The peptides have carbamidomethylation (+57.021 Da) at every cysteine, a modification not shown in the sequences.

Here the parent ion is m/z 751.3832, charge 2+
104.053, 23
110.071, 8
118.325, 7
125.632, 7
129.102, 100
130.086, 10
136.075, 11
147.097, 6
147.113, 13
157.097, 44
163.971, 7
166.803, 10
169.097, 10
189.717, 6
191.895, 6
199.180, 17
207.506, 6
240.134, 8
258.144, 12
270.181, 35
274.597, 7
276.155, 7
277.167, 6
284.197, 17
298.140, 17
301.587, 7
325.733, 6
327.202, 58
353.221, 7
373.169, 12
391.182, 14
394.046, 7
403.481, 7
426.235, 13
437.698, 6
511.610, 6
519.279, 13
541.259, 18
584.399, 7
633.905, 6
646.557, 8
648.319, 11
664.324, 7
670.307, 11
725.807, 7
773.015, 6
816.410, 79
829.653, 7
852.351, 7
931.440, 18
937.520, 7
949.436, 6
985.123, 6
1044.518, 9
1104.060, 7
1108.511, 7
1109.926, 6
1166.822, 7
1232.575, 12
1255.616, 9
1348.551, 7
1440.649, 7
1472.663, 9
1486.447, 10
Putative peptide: [+43.0058]-LLGMLDPAEKDEK
Probability: 0.99
Bond coverage: 11 of 12; Organism: Homo sapiens; Order not shown by the fragments: P7-A8
Fragment matches:
104.053, 23 Imm-M
110.071, 8 ?
118.325, 7 ?
125.632, 7 ?
129.102, 100 a1
130.086, 10 y1-NH3
136.075, 11 ?
147.097, 6 ?
147.113, 13 y1
157.097, 44 b1
163.971, 7 ?
166.803, 10 ?
169.097, 10 internal PA
189.717, 6 ?
191.895, 6 ?
199.180, 17 ?
207.506, 6 ?
240.134, 8 ?
258.144, 12 y2-H2O
270.181, 35 b2
274.597, 7 ?
276.155, 7 y2
277.167, 6 ?
284.197, 17 ?
298.140, 17 internal PAE
301.587, 7 ?
325.733, 6 ?
327.202, 58 b3
353.221, 7 ?
373.169, 12 y3-H2O
391.182, 14 y3
394.046, 7 ?
403.481, 7 ?
426.235, 13 internal PAEK
437.698, 6 ?
511.610, 6 ?
519.279, 13 y4
541.259, 18 internal PAEKD
584.399, 7 ?
633.905, 6 ?
646.557, 8 ?
648.319, 11 y5
664.324, 7 ?
670.307, 11 internal PAEKDE
725.807, 7 ?
773.015, 6 ?
816.410, 79 y7
829.653, 7 ?
852.351, 7 ?
931.440, 18 y8
937.520, 7 ?
949.436, 6 ?
985.123, 6 ?
1044.518, 9 y9
1104.060, 7 ?
1108.511, 7 ?
1109.926, 6 ?
1166.822, 7 ?
1232.575, 12 y11
1255.616, 9 ?
1348.551, 7 ?
1440.649, 7 ?
1472.663, 9 ?
1486.447, 10 ?

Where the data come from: The sample was obtained from Homo sapiens. Conditions of this sample: clinical group: histologically normal; time: adult; material: monocytes; extract: basic reversed-phase peptide fractionation; method: basic reversed-phase fractionation, LTQ Orbitrap Velos; fraction: 21. Tandem mass spectra were obtained by HCD.